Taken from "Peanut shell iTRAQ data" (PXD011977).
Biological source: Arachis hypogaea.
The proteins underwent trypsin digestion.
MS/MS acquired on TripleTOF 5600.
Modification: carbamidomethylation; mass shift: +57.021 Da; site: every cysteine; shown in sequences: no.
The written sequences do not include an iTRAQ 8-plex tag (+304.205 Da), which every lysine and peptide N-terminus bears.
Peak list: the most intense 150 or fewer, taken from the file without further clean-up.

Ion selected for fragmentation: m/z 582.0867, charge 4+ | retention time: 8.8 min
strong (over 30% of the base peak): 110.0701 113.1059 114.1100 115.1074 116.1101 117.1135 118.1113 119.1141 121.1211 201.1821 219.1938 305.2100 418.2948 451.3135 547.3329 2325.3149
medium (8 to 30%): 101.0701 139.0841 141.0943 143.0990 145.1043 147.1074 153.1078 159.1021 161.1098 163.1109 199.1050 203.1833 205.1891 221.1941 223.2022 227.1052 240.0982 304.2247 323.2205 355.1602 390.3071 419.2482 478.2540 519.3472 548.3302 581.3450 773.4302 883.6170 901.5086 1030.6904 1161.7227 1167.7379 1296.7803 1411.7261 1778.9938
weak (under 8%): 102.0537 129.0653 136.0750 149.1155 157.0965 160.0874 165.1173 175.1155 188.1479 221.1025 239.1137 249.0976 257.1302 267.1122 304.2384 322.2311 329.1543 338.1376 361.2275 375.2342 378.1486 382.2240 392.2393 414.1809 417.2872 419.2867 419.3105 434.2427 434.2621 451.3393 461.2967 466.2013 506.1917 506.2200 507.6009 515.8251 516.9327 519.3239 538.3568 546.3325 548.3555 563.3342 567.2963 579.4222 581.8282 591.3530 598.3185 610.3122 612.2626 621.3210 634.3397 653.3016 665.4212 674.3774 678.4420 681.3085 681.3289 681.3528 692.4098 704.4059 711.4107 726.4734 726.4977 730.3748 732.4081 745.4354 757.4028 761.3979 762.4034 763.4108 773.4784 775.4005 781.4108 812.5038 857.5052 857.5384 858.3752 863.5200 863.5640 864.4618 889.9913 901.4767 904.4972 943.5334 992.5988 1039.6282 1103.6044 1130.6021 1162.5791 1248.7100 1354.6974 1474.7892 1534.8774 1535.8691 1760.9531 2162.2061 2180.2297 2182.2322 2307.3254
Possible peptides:
1) LEPEQQEHFKK (0.99)
PTMs: only the fixed ones
Elemental formula: C84[13C]21H169N26[15N]3O29
Calculated mass: 2324.3257 Da
Precursor mass error: -3.4 ppm
Intensity explained: 51%
Cleavages seen: 9 of 10
Peak labels:
451.3135 → y1
883.6170 → y2
1030.6904 → y3
1167.7379 → y4
1296.7803 → y5
1778.9938 → y9
889.9913 → y9 2+
418.2948 → b1
547.3329 → b2
773.4302 → b4
901.4767 → b5
704.4059 → y6-NH3 2+
1534.8774 → y7-H2O
1535.8691 → y7-NH3
1760.9531 → y9-H2O
390.3071 → a1
519.3472 → a2
745.4354 → a4
2325.3149 → prec
355.1602 → internal-PEQ
612.2626 → internal-PEQQE
101.0701 → imm(Q)
102.0537 → imm(E)
110.0701 → imm(H)
305.2100 → tag ion
113.1059 → reporter ion
114.1100 → reporter ion
115.1074 → reporter ion
116.1101 → reporter ion
117.1135 → reporter ion
118.1113 → reporter ion
119.1141 → reporter ion
121.1211 → reporter ion